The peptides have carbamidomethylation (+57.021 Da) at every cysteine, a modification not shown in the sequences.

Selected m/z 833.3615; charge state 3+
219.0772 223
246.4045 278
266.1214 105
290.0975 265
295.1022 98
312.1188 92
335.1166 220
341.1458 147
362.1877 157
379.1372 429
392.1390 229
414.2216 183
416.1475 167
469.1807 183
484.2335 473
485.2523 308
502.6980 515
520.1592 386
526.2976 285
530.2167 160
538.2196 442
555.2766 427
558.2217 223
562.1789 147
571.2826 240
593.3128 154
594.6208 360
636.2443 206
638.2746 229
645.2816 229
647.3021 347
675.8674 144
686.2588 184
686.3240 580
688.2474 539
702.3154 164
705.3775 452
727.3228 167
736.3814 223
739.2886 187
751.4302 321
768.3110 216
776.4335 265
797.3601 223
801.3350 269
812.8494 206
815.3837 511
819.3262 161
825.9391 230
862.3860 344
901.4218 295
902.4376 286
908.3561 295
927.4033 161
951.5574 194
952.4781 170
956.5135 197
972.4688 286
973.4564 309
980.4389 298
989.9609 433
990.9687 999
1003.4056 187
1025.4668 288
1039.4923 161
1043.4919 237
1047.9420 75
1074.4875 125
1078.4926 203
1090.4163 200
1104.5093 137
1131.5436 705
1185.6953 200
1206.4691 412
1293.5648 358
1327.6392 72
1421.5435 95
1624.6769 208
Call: MSDADPASVEAMYSAASQCLHEK
Estimated confidence: 99%
Modifications: only the fixed ones; Elemental formula: C102H160N28O39S3; Calculated mass: 2497.0560 Da; Error: +2.7 ppm; Share of listed intensity explained: 26%; Cleavages seen: 12 of 22; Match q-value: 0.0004; Observed mass: 2497.063 Da
Peak labels: y5 at 686.3240, b7 at 688.2474, y18²⁺ at 989.9609, int PASVEA at 555.2766, y11 at 1293.5648, y11²⁺ at 647.3021, y15²⁺ at 862.3860, y7 at 901.4218, y9-H2O at 1025.4668, y8 at 972.4688, y4 at 526.2976, y9 at 1043.4919, b2 at 219.0772, y6-NH3 at 797.3601, y14²⁺ at 812.8494, b10 at 1003.4056, y20-NH3²⁺ at 1074.4875

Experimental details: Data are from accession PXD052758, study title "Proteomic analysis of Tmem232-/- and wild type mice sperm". The sample under study is from Mus musculus. Experimental condition: material: sperm from caudal epididymis; time: 8 weeks old; multiplexed genotypes: Tmem232 knockout and wild type. The digest was prepared with trypsin. What were the spectra measured on? timsTOF Pro. Where isotope peaks gave a fragment's charge, it was converted to its singly charged m/z.